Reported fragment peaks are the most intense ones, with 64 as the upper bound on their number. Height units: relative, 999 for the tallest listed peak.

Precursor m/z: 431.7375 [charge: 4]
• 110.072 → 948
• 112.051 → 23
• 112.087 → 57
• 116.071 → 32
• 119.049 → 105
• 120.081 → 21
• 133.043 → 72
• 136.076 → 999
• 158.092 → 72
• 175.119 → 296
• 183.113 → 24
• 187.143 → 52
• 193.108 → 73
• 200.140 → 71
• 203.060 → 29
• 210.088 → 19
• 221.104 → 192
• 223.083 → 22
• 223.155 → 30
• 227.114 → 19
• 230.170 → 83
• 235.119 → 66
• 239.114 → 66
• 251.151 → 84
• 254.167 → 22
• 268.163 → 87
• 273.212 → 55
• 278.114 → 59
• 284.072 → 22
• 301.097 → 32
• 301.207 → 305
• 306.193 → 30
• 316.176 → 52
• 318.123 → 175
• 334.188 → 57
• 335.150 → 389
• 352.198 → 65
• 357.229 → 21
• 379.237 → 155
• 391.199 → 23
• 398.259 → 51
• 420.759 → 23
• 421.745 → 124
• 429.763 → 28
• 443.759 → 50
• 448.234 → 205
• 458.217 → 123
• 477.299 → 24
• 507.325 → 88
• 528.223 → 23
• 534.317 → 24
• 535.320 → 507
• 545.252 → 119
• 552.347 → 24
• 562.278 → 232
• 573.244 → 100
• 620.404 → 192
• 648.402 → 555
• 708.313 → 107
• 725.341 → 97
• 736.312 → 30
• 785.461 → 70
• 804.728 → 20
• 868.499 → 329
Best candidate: [TMT6plex]-APHLHTLYNIC[Carbamidomethyl]R
Confidence: confident, 99%
Competing matches: none in contention
Calculated mass: 1722.9191 Da
Precursor mass error: +1.0 ppm
Bonds covered: 11 of 11
From protein: Cyclin-G-associated kinase (GAK, O14976)
Location: 479-490
Organism: Homo sapiens
Neutral mass: 1722.921 Da
Order not shown by the fragments: none
Peaks accounted for:
175.119,y1
335.150,y2
448.234,y3
562.278,y4
725.341,y5
301.207,b1
398.259,b2
535.320,b3
268.163,b3++
648.402,b4
785.461,b5
443.759,b6++
158.092,y1-NH3
318.123,y2-NH3
545.252,y4-NH3
708.313,y5-NH3
868.499,b6-H2O
273.212,a1
507.325,a3
620.404,a4
221.104,internal HT-H2O
223.155,internal HL-CO
235.119,internal PH
239.114,internal HT
251.151,internal HL
278.114,internal YN
334.188,internal LHT-H2O
352.198,internal LHT
391.199,internal LYN
110.072,H immonium
112.087,R-NH3 immonium
133.043,C(cam) immonium
136.076,Y immonium
230.170,whole tag

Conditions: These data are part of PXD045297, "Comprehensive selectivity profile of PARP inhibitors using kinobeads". The sample derives from Homo sapiens. Kinobeads competition pull-down with PARP inhibitors (olaparib, talazoparib, niraparib) in a lysate mix of human cell lines and placenta, in a 9-point dose-response with TMT quantification. The aim is to find kinase off-targets of each inhibitor. Sample details: material: lysate mix of HEK293, K-562, HepG2 cells and placenta; method: kinobeads pull-down, TMT labelled. The proteins were cleaved with trypsin.